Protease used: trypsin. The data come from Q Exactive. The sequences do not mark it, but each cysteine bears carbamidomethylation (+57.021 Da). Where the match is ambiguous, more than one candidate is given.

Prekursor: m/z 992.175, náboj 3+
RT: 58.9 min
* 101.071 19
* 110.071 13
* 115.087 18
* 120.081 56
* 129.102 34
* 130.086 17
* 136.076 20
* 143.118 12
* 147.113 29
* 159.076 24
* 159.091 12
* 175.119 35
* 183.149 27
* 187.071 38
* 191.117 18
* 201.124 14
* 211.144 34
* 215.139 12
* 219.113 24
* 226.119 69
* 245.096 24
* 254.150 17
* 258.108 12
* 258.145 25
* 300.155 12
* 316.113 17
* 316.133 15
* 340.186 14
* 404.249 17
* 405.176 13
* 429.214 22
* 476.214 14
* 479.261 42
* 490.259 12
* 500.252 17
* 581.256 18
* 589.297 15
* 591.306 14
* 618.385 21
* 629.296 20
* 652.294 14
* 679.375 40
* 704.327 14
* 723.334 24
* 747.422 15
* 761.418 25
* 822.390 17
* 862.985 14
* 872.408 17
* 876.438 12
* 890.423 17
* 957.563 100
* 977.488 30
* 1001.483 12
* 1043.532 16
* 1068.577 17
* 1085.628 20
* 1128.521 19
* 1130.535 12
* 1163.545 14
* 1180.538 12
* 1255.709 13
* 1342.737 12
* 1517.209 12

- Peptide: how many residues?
  It has 29 residues.

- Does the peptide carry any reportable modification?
  Yes - oxidation on M11.

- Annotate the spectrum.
  101.071 -> immonium Q | 120.081 -> immonium F | 129.102 -> y1-H2O | 130.086 -> y1-NH3 | 147.113 -> y1 | 191.117 -> a2 | 219.113 -> b2 | 258.108 -> ADA internal | 258.145 -> SGL internal | 300.155 -> DAL internal | 316.133 -> PM(ox)A internal | 340.186 -> PIE internal | 404.249 -> y4 | 405.176 -> b4 | 429.214 -> PM(ox)AL internal | 476.214 -> b5 | 500.252 -> PM(ox)ALA internal | 589.297 -> b6 | 618.385 -> y6 | 629.296 -> PM(ox)ALAE internal | 704.327 -> b7 | 747.422 -> y7 | 872.408 -> b9-H2O | 890.423 -> b9 | 957.563 -> y9 | 1068.577 -> y10-NH3 | 1085.628 -> y10 | 1255.709 -> y12 | 1342.737 -> y13

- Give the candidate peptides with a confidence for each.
    AFADALDSVPM(ox)ALAENSGLQPIETLSAVK (99%)